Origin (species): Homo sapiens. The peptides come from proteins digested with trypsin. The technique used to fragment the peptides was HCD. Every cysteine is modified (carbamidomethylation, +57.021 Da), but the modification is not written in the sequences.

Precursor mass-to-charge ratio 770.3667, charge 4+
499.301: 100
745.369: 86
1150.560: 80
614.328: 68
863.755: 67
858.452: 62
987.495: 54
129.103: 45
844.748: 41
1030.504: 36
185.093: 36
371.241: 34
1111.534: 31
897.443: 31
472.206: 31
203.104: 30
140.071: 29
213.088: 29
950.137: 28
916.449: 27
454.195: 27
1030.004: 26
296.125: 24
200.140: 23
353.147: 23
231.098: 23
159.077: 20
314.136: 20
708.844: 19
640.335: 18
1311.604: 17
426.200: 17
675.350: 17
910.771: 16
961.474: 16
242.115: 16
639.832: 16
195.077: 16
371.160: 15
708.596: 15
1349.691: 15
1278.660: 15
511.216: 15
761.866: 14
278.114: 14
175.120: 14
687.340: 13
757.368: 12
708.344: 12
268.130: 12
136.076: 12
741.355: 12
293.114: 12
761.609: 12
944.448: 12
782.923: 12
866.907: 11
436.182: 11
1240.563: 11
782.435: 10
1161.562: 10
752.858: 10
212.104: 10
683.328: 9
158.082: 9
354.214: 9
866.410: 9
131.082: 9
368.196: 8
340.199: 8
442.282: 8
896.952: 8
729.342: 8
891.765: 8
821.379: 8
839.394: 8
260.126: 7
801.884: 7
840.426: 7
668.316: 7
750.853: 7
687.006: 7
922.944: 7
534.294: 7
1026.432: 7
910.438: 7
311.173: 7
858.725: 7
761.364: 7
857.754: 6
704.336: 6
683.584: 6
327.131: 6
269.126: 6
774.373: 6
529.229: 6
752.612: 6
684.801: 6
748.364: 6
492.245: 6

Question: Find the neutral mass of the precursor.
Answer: The expression (m/z − 1.00728) × 4 evaluates to 3077.438 Da.

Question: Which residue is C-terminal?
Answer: Residue: arginine (R).

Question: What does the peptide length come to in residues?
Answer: Length: 28 residues.

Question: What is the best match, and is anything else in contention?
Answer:
  ETTGTGPNVYHENDTIAKYEIMDGAPVR (very high, 99%)

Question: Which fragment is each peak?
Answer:
131.082,internal TG-CO
136.076,imm(Y)
159.077,internal TG
175.120,y1
200.140,internal AK
203.104,a2
212.104,internal PN
213.088,b2-H2O
231.098,b2
242.115,internal TTG-H2O
260.126,internal TTG
269.126,internal GPN
293.114,internal YE
311.173,internal PNV
314.136,b3-H2O
354.214,y3-NH3
368.196,internal GPNV
371.160,b4-H2O
371.241,y3
442.282,y4
472.206,b5-H2O
492.245,internal AKYE
499.301,y5
529.229,b6-H2O
534.294,internal KYEI
614.328,y6
639.832,y11^2+
640.335,y11^2+ M+1
675.350,y12^2+
687.006,y18^3+
687.340,y18^3+ M+1
741.355,y19^3+
745.369,y7
839.394,b9-H2O
844.748,y22^3+
858.452,y8
863.755,y23^3+
896.952,y16^2+
897.443,y24^3+
916.449,y25^3+
950.137,y26^3+
961.474,y17^2+
987.495,y9
1030.004,y18^2+
1030.504,y18^2+ M+1
1111.534,y19^2+
1150.560,y10
1278.660,y11
1349.691,y12

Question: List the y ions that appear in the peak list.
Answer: y1, y3, y4, y5, y6, y7, y8, y9, y10, y11, y12, y16, y17, y18, y19, y22, y23, y24, y25 and y26.

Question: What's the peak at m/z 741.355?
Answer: The peak at m/z 741.355 belongs to y19^3+, i.e. the last 19 residues (YHENDTIAKYEIMDGAPVR), charge 3+.

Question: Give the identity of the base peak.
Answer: m/z: 499.301 | Ion: y5 | Description: the last 5 residues (GAPVR), charge 1+

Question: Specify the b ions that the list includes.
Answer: b2.